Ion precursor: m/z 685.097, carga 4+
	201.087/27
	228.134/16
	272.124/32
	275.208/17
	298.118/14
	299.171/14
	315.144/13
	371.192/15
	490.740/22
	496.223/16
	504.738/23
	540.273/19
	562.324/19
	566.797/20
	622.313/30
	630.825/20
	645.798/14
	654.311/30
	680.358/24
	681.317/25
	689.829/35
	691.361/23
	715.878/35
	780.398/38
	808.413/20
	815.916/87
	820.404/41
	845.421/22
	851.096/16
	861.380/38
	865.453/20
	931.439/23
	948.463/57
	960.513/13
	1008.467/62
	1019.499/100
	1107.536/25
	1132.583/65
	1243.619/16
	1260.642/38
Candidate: WQNRFEFVAEAVQLAQEETGEKK [high, 99%]
Modifications: none
Molecular formula: C122H185N33O39
Intensity explained: 90%
Bond coverage: 15 of 22
Precursor neutral mass: 2736.359 Da
Stretches of unproven order: N3-F7, T19-E21
Peak annotations: 275.208 y2, 562.324 y5, 691.361 y6, 820.404 y7, 948.463 y8, 1019.499 y9, 1132.583 y10, 566.797 y10^2+, 1260.642 y11, 630.825 y11^2+, 680.358 y12^2+, 715.878 y13^2+, 780.398 y14^2+, 815.916 y15^2+, 865.453 y16^2+, 808.413 y21^3+, 851.096 y22^3+, 315.144 b2, 1008.467 b7, 504.738 b7^2+, 1107.536 b8, 654.311 b10^2+, 689.829 b11^2+, 931.439 y8-NH3, 1243.619 y11-NH3, 622.313 y11-NH3^2+, 298.118 b2-NH3, 496.223 b7-NH3^2+, 645.798 b10-NH3^2+, 681.317 b11-NH3^2+, 201.087 int. AE, 228.134 int. VQ, 272.124 int. AEA, 299.171 int. AVQ, 371.192 int. VAEA

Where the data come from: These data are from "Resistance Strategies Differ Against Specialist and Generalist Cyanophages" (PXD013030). The sample: organism: Synechococcus; treatment: cyanophage infection. enzyme=trypsin. Instrument used: Q Exactive. Fragmentation used: HCD.